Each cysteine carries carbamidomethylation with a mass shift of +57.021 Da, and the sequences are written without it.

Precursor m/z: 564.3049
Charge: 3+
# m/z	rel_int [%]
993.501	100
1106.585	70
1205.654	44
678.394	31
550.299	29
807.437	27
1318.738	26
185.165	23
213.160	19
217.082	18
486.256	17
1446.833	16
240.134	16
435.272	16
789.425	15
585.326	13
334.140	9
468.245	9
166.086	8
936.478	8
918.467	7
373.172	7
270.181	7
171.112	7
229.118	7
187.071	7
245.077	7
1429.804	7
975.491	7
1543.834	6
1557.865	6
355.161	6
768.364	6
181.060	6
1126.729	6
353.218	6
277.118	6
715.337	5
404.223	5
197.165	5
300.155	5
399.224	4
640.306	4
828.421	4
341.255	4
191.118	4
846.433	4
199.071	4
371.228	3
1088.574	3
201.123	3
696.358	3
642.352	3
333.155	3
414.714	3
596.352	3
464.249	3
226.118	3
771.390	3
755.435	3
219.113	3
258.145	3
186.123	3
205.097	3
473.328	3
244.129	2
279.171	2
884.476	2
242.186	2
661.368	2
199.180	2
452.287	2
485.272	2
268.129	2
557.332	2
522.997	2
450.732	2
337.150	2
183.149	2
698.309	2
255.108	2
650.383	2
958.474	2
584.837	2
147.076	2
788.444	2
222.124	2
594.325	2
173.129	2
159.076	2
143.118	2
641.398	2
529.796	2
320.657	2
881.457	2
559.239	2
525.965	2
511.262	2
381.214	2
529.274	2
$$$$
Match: DEKIVIGEEKDRIF - 0.99
PTMs: none; Calculated mass: 1689.8938 Da; Precursor error: -0.5 ppm; Share of listed intensity explained: 80%; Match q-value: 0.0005; Source protein: Chromo domain-containing protein (cec-7, Q9XWW0); Position in protein: 55-68; Precursor neutral mass: 1689.893 Da
Peak assignments: y1 166.086 | y2 279.171 | y3 435.272 | y4 550.299 | y5 678.394 | y6 807.437 | y6 2+ 404.223 | y7 936.478 | y8 993.501 | y9 1106.585 | y10 1205.654 | y11 1318.738 | y12 1446.833 | y13 2+ 788.444 | y13 3+ 525.965 | b2 245.077 | b3 373.172 | b4 486.256 | b5 585.326 | b7 755.435 | b8 884.476 | y5-NH3 661.368 | y6-H2O 789.425 | y7-H2O 918.467 | y8-H2O 975.491 | y9-H2O 1088.574 | y10-H2O 2+ 594.325 | y12-NH3 1429.804 | y13-H2O 1557.865 | b3-H2O 355.161 | b4-H2O 468.245 | a2 217.082 | a5 557.332 | internal IG-CO 143.118 | internal GE-CO 159.076 | internal IG 171.112 | internal IV-CO 185.165 | internal GE 187.071 | internal IV 213.160 | internal EK-H2O 240.134 | internal KI 242.186 | internal KD 244.129 | internal EK 258.145 | internal VIG 270.181 | internal IGE 300.155 | internal KIV 341.255 | internal EKI-H2O 353.218 | internal EKI 371.228 | internal VIGE 399.224 | internal EKDR 529.274

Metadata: The sample is from Caenorhabditis elegans. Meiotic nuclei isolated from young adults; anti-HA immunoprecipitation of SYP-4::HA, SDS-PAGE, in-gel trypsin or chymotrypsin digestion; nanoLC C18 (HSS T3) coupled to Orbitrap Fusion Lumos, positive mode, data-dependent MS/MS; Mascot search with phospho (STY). Recorded for this sample: strain: syp-4::ha(ie29); gfp::cosa-1(meIs8); genotype: HA-tagged SYP-4, GFP-tagged COSA-1; material: meiotic nuclei from germline; time: young adult (48 hours after L1); medium: peptone-enriched nematode growth medium with E. coli OP50; treatment: bait: anti-HA antibody (SYP-4::HA); extract: anti-HA immunoprecipitation, in-gel digestion. The proteins underwent chymotrypsin digestion.